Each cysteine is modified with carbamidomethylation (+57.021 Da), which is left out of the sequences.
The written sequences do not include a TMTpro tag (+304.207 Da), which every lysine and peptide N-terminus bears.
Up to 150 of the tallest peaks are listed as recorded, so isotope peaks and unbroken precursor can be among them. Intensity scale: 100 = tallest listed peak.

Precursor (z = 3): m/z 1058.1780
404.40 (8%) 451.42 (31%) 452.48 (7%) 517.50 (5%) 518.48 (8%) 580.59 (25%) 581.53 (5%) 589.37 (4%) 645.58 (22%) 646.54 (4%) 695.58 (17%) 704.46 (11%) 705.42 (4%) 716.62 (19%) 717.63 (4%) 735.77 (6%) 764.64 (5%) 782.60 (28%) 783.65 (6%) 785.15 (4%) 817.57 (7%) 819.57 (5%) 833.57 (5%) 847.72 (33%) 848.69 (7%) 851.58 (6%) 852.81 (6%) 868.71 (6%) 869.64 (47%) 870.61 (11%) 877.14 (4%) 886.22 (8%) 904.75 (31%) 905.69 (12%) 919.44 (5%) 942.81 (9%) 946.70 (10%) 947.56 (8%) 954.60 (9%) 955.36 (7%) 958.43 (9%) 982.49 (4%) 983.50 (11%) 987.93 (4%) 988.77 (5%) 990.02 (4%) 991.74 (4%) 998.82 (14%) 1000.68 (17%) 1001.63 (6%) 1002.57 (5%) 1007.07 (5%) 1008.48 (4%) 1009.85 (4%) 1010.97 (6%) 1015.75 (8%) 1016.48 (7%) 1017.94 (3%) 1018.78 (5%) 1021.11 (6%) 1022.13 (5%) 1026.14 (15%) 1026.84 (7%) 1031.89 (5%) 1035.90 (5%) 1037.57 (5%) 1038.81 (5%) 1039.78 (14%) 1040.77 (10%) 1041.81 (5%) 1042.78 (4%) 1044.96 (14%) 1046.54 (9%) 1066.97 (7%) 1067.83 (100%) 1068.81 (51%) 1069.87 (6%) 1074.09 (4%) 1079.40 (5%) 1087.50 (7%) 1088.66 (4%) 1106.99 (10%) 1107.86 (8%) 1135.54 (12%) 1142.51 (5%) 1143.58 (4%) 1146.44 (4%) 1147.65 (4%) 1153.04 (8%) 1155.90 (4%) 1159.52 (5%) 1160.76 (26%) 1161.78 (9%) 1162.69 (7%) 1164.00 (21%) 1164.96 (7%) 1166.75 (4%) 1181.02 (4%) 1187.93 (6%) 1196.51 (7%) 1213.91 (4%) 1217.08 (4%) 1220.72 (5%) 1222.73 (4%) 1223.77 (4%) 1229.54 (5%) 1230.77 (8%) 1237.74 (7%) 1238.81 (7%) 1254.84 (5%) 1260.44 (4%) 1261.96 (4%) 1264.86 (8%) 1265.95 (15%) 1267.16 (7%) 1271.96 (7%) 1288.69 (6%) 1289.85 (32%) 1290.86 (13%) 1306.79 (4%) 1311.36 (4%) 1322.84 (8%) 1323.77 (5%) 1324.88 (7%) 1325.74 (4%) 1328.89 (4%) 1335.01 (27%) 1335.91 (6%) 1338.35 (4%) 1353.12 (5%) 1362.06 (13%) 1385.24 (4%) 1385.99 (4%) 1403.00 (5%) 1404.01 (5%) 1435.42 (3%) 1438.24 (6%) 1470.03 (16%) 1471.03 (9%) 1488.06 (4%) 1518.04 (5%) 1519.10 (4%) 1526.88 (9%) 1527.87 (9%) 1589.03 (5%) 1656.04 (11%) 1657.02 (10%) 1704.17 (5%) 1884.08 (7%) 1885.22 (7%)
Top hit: VLQAMGYPTGFDADIECMSSDEK
Confidence in the match: secure
Molecular formula: C124[13C]14H216N28[15N]4O46S3
Intensity explained: 55%
Cleavages seen: 20 of 22
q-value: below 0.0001
Measured neutral mass: 3171.512 Da
Order not shown by the fragments: P8-T9, D12-A13
Identified fragments: 404.40 = b1 | 451.42 = y1 | 452.48 = y1 isotope | 517.50 = b2 | 580.59 = y2 | 581.53 = y2 isotope | 645.58 = b3 or y8²⁺ | 695.58 = y3 | 716.62 = b4 | 717.63 = b4 isotope | 764.64 = y4-H2O | 782.60 = y4 | 783.65 = y4 isotope | 847.72 = b5 | 848.69 = b5 isotope | 869.64 = y5 | 870.61 = y5 isotope | 886.22 = b14²⁺ | 904.75 = b6 | 905.69 = b6 isotope | 942.81 = b15²⁺ | 954.60 = y14²⁺ | 1000.68 = y6 | 1001.63 = y6 isotope | 1039.78 = a7 | 1067.83 = b7 | 1068.81 = b7 isotope | 1153.04 = b18²⁺ | 1160.76 = y7 | 1161.78 = y7 isotope | 1164.00 = y18²⁺ | 1264.86 = y20²⁺ | 1265.95 = b9 | 1289.85 = y8 | 1290.86 = y8 isotope | 1322.84 = b10 | 1323.77 = b10 isotope | 1328.89 = y21²⁺ | 1362.06 = b22²⁺ | 1470.03 = b11 | 1471.03 = b11 isotope | 1656.04 = b13 | 1657.02 = b13 isotope | 1884.08 = b15 | 1885.22 = b15 isotope

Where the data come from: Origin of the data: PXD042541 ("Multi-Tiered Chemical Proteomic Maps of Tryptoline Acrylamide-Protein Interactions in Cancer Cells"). Biological source: Homo sapiens. Protease used: trypsin. Fragmentation method: CID. Fragment tolerance: 0.5 m/z.